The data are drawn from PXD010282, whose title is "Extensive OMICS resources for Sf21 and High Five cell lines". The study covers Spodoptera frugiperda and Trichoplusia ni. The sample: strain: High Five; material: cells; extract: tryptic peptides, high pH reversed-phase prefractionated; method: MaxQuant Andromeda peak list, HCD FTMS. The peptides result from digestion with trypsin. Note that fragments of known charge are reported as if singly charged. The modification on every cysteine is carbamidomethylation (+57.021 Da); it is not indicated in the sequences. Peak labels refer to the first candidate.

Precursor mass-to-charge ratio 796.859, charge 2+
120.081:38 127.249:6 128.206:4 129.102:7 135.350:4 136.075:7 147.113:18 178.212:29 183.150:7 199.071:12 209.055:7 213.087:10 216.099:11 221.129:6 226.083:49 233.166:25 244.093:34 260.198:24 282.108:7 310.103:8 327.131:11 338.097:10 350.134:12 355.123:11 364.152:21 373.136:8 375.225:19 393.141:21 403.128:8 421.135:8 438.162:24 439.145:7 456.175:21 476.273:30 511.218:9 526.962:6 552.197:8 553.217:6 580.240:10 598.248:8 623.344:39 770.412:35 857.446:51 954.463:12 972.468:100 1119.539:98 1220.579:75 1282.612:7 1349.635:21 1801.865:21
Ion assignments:
- y8, 972.468
- y9, 1119.539
- y10, 1220.579
- y7, 857.446
- b2-H2O, 226.083
- y5, 623.344
- Imm-F, 120.081
- y6, 770.412
- b2, 244.093
- y4, 476.273
- y2, 260.198
- y11, 1349.635
- b4-H2O, 456.175
- int TFD, 364.152
- y3, 375.225
- y1, 147.113
- int FDS, 350.134
- y8-H2O, 954.463
- a2, 216.099
- b3-H2O, 355.123
- int FFTD, 511.218
- b3, 373.136
- y1-H2O, 129.102
Assignment: ENETFDSFFTDIK (99%)
Modifications: none
Theoretical neutral mass: 1591.7042 Da
Share of listed intensity explained: 72%
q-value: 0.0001
Protein match: Uncharacterized protein LOC113501095 isoform X1 (LOC113501095, A0A7E5WB21)
Protein's organism: Trichoplusia ni
Precursor neutral mass: 1591.703 Da
Order not shown by the fragments: E1-N2